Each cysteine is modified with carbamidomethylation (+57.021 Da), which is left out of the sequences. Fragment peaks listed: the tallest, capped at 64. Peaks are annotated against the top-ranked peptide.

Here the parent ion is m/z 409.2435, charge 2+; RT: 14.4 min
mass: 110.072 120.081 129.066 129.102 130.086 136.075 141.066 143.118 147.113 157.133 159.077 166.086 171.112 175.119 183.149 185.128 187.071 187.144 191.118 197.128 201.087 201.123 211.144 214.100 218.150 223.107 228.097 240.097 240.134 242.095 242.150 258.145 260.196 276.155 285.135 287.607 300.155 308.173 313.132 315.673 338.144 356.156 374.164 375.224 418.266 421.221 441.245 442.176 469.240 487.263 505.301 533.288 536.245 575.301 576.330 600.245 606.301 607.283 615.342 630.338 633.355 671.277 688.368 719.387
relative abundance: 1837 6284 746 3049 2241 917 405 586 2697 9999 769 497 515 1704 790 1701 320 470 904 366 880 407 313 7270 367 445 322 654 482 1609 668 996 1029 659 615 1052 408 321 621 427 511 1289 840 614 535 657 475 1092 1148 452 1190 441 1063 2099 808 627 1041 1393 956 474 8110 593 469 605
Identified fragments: 147.113 y1, 260.196 y2, 418.266 y4, 505.301 y5, 576.330 y6, 633.355 y7, 185.128 b2, 242.150 b3, 129.102 y1-H2O, 130.086 y1-NH3, 201.123 y4-NH3^2+, 615.342 y7-H2O, 308.173 y7-H2O^2+, 157.133 a2
Putative IDs:
* ALGASGTIK (confidence 99%)
Error: +2.4 ppm | Intensity explained: 40% | Cleavages seen: 6 of 8 | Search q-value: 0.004 | Observed mass: 816.472 Da | Order not shown by the fragments: A1-L2, G6-T7

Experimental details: Protein digestion was performed with trypsin. Instrument used: Q Exactive. Fragmentation used: HCD.